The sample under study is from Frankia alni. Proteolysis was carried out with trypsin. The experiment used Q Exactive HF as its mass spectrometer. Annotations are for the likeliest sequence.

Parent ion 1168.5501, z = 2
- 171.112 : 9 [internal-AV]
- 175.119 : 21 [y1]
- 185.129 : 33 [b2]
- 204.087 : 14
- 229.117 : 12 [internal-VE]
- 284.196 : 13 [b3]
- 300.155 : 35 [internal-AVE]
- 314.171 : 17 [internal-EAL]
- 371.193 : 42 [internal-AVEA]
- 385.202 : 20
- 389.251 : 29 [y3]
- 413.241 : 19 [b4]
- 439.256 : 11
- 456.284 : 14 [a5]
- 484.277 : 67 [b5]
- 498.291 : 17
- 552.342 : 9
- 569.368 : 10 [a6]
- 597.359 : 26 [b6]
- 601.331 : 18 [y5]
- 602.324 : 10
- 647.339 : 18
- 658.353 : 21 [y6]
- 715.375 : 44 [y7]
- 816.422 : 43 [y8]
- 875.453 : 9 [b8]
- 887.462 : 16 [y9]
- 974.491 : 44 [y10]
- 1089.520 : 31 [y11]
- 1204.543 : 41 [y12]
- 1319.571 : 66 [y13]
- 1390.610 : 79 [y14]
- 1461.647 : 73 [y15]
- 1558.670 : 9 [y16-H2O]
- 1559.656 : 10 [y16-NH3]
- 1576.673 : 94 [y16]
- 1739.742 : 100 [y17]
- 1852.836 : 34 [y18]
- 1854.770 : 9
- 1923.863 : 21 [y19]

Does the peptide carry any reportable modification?
No, none to report.

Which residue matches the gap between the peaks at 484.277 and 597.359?
Difference 113.082, in line with leucine or isoleucine (L/I) (residue mass 113.084).

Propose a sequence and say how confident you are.
IAVEALYDAADDDSATGGPDTIR
Est. probability: 0.99

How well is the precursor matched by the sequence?
The m/z calculates to 1168.5481, so the error is +1.7 ppm.

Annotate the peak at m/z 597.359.
At m/z 597.359: b6, corresponding to the first 6 residues (IAVEAL), charge 1+.